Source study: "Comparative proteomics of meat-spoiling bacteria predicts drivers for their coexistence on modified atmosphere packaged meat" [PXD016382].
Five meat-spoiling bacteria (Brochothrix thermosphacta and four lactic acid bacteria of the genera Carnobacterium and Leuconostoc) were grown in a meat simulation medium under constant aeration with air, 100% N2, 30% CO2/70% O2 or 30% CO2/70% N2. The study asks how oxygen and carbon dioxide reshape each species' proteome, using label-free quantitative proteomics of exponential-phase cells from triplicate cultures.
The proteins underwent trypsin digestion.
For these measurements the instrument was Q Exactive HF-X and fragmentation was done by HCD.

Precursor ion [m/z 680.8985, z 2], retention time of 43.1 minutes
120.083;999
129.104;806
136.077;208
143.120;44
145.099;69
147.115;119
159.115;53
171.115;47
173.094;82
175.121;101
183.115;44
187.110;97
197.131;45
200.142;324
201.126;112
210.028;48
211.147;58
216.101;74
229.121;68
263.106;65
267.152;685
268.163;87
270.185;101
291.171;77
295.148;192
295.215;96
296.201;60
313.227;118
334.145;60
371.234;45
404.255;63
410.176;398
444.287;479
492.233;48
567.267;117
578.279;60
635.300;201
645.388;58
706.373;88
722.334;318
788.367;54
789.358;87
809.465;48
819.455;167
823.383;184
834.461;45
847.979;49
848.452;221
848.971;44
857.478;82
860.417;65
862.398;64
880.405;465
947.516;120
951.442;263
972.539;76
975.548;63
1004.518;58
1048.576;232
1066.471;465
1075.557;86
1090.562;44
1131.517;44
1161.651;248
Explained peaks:
147.115,y1
291.171,y3
404.255,y4
848.452,y8
947.516,y9
1161.651,y11
200.142,b2
313.227,b3
129.104,y1-H2O
187.110,y2-NH3
183.115,b2-NH3
295.215,b3-H2O
296.201,b3-NH3
Peptide call: AKLTVSDLELSGK
Est. probability: 0.99
PTMs: none
Chemical formula: C59H105N15O21
Calculated mass: 1359.7609 Da
Precursor mass error: +15.8 ppm
Matched intensity: 24%
Backbone bonds with an ion: 7 of 12
Residues whose order the peaks leave open: A1-K2, S6-E9, S11-G12
Another precursor seems to contribute: FFDAGTSGGMSGAR/2 at m/z 680.81, with y1 175.121, b2 295.148, b3 410.176, y6 578.279, y7 635.300, y8 722.334, y9 823.383, y10 880.405, y11 951.442, y12 1066.471